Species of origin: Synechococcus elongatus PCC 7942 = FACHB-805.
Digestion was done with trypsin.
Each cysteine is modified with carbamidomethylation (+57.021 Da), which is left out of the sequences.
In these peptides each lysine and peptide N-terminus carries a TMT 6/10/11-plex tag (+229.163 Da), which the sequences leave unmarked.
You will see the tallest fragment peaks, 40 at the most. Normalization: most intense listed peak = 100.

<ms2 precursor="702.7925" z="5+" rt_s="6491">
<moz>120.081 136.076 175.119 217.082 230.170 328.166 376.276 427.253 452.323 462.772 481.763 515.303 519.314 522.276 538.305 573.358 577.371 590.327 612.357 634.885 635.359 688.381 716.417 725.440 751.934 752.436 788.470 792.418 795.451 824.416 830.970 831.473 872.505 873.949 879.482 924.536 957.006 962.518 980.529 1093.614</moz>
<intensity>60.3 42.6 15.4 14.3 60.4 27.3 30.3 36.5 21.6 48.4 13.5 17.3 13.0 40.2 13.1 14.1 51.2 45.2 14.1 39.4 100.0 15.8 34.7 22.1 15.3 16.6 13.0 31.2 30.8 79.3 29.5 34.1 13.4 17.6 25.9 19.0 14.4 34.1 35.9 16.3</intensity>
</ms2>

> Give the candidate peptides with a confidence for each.
YELPFTLLTDADAAVASAYDSYGLKK (high)

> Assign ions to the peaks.
imm F 120.081; imm Y 136.076; internal TD 217.082; whole tag 230.170; y1 376.276; y4^2 452.323; b2 522.276; y6^2 577.371; y7^2 634.885; b3 635.359; y8^2 716.417; y9^2 751.934; y9^2 isotope 752.436; y10^2 795.451; y11^2 830.970; y11^2 isotope 831.473; b5 879.482; b6-H2O 962.518; b6 980.529; b7 1093.614

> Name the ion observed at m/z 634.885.
At m/z 634.885 the ion is y7^2, which denotes the last 7 residues (DSYGLKK), charge 2+.

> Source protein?
thioredoxin-dependent peroxiredoxin (Synpcc7942_1806, Q31M83), residues 84 to 109.

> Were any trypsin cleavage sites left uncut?
The number of missed sites is 1: after K25.

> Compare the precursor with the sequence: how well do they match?
The computed m/z is 702.7863; the error is therefore +8.9 ppm.